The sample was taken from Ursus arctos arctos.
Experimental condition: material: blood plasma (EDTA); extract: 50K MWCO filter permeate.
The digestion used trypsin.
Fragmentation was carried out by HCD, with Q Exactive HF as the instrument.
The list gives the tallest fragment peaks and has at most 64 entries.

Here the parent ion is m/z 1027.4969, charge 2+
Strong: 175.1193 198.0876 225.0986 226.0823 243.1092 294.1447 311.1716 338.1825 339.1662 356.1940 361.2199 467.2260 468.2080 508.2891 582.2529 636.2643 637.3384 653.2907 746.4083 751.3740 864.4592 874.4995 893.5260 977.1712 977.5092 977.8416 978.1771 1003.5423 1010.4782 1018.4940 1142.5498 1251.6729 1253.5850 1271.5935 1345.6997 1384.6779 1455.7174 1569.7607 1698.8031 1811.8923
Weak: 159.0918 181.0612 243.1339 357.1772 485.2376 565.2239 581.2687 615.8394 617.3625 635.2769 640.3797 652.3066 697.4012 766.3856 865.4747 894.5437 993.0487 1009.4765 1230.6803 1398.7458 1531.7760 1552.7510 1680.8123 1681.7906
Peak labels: 175.1193 = y1, 225.0986 = b2-H2O, 226.0823 = b2-NH3, 243.1092 = b2, 243.1339 = int. LE, 338.1825 = b3-H2O, 339.1662 = b3-NH3, 356.1940 = b3, 357.1772 = int. NLE, 361.2199 = y3, 467.2260 = b4-H2O, 468.2080 = b4-NH3, 485.2376 = b4, 508.2891 = y4, 581.2687 = b5-H2O, 582.2529 = b5-NH3, 637.3384 = y5, 652.3066 = b6-H2O, 653.2907 = b6-NH3, 751.3740 = y6, 864.4592 = y7, 1018.4940 = parent-H2O++, 1142.5498 = y9, 1253.5850 = y10-H2O, 1271.5935 = y10, 1384.6779 = y11, 1455.7174 = y12, 1569.7607 = y13, 1698.8031 = y14, 1811.8923 = y15
Possible peptides:
#1 QNLENALEDYLNEFSVR (confidence 99%)
PTMs: none
Explained intensity: 65%
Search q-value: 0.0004
Protein: Complement component C9 (C9, A0A384C7Q7)